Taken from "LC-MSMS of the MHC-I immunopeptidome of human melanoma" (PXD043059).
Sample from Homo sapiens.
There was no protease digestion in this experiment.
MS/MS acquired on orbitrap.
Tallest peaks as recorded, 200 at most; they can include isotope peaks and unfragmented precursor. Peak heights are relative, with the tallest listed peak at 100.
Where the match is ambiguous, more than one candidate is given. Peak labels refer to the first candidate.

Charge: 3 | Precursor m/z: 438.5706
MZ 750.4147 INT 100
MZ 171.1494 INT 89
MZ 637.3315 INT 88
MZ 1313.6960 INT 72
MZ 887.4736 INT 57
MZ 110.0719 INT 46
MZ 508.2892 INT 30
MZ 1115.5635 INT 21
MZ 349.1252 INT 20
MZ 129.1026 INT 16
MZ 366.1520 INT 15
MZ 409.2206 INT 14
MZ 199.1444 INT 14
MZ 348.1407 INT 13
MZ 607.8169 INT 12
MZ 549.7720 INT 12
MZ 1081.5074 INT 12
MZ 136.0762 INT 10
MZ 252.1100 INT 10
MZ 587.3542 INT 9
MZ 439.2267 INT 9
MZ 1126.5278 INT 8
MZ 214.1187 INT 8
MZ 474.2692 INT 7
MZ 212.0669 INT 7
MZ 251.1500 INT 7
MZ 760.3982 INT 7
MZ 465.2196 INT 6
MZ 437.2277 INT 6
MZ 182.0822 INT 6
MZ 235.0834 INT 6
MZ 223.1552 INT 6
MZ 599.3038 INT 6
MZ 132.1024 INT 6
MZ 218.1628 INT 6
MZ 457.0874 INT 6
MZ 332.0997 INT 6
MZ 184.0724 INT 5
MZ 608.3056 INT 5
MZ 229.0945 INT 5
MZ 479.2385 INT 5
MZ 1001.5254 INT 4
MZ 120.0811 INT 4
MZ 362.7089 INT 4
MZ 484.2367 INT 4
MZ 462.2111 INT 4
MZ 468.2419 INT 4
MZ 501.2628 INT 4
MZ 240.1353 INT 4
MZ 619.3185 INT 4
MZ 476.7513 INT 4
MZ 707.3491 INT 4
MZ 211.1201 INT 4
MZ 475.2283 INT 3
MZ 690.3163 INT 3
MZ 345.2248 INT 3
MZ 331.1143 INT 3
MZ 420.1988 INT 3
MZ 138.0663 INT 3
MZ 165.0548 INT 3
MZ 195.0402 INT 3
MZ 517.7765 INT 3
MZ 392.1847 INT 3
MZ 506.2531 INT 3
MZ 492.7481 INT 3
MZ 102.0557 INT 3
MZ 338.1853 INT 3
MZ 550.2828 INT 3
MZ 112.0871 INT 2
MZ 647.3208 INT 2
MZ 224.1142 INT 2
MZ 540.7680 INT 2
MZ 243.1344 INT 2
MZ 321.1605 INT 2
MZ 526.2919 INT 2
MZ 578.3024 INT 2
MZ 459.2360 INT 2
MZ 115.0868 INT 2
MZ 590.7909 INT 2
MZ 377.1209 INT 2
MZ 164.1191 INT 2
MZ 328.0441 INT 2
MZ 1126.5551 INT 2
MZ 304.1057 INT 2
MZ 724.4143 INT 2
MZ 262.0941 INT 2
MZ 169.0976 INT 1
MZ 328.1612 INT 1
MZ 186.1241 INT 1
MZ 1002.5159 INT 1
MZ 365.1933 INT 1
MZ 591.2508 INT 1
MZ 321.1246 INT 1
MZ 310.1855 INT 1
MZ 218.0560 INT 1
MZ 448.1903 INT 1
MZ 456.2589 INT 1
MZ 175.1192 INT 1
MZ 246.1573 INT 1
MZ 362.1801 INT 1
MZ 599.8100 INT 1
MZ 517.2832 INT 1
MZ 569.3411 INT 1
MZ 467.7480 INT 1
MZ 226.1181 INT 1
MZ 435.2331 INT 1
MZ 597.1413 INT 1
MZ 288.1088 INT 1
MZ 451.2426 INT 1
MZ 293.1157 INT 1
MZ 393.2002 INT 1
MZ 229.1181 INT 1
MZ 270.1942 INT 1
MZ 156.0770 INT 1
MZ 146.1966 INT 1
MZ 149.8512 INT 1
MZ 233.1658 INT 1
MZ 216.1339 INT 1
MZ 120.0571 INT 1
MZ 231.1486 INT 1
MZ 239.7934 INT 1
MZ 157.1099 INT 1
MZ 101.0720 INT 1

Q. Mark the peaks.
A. y1 +Y 182.08, y2 +R 338.19, y3 +A 409.22, y4 +V 508.29, y5 +E 637.33, y6 +L 750.41, y7 +H 887.47, y8 +N 1001.53, y8(2+) 501.26, y9 +N 1115.56, y10(2+) +V 607.82, b2 +VV 199.14, y2-NH3 321.16, y5-H2O 619.32, y7-H2O(2+) 435.23, y8-NH3(2+) 492.75, y9-NH3(2+) 549.77, y10-NH3(2+) 599.30, a2 171.15, parent 1313.70, internal-VN-CO 186.12, internal-VN 214.12, internal-HL-CO 223.16, internal-NH-CO 224.11, internal-NN 229.09, internal-EV 229.12, internal-LE 243.13, internal-HL 251.15, internal-NH 252.11, internal-VNN 328.16, internal-NHL 365.19, internal-NNH 366.15, internal-EVAR 456.26, internal-VNNH 465.22, internal-NNHL 479.24, immonium E 102.06, immonium H 110.07, immonium R-NH3 112.09, immonium Y 136.08, y10-NH3(2+)+i 599.81

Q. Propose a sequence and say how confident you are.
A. VVNNHLEVARY
Chance of being right: 99%

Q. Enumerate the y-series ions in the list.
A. y1, y2, y3, y4, y5, y6, y7, y8, y9 and y10.